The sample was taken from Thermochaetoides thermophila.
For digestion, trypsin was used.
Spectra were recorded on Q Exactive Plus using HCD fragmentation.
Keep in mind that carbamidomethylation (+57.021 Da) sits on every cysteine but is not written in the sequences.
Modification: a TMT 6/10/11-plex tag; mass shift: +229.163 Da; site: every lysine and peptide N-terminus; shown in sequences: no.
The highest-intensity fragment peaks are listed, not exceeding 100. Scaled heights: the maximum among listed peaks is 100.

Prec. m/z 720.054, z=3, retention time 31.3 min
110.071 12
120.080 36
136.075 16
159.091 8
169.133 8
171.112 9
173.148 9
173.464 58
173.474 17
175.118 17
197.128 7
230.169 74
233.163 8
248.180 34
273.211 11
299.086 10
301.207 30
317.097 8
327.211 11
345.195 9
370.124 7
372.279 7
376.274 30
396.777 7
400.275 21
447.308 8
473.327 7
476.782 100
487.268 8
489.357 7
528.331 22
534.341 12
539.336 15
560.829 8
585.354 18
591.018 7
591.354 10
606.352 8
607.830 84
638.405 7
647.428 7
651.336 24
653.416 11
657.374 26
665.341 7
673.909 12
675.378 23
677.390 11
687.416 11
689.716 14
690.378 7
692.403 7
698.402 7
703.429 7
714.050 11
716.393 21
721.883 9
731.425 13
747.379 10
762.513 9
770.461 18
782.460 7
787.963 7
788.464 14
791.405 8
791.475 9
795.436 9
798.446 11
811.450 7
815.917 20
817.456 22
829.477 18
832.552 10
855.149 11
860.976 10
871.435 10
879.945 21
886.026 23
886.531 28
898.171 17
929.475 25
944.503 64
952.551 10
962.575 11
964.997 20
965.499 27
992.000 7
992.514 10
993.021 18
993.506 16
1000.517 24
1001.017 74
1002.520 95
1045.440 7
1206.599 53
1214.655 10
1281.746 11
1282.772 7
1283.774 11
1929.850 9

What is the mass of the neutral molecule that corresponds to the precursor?
It comes to 2157.140 Da, via (m/z − 1.00728) × 3.

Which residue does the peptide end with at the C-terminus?
Residue: arginine (R).

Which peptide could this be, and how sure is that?
1. AVQGMLDFDFICKR (very strong)

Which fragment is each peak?
175.118 = y1, 692.403 = y3, 952.551 = y5, 476.782 = y5^2+, 1214.655 = y7, 607.830 = y7^2+, 665.341 = y8^2+, 721.883 = y9^2+, 815.917 = y11^2+, 879.945 = y12^2+, 929.475 = y13^2+, 301.207 = b1, 400.275 = b2, 528.331 = b3, 585.354 = b4, 716.393 = b5, 829.477 = b6, 944.503 = b7, 1206.599 = b9, 992.514 = b13^2+, 675.378 = y3-NH3, 788.464 = y4-NH3, 871.435 = y12-NH3^2+, 273.211 = a1, 372.279 = a2, 714.050 = parent-H2O^3+, 120.080 = F immonium, 230.169 = intact tag, 993.021 = b13^2+ iso1

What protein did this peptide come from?
ATP citrate synthase (CTHT_0015950, G0S246, Chaetomium thermophilum), residues 53 to 66.

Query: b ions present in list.
b1, b2, b3, b4, b5, b6, b7, b9 and b13.

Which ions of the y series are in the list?
y1, y3, y5, y7, y8, y9, y11, y12 and y13.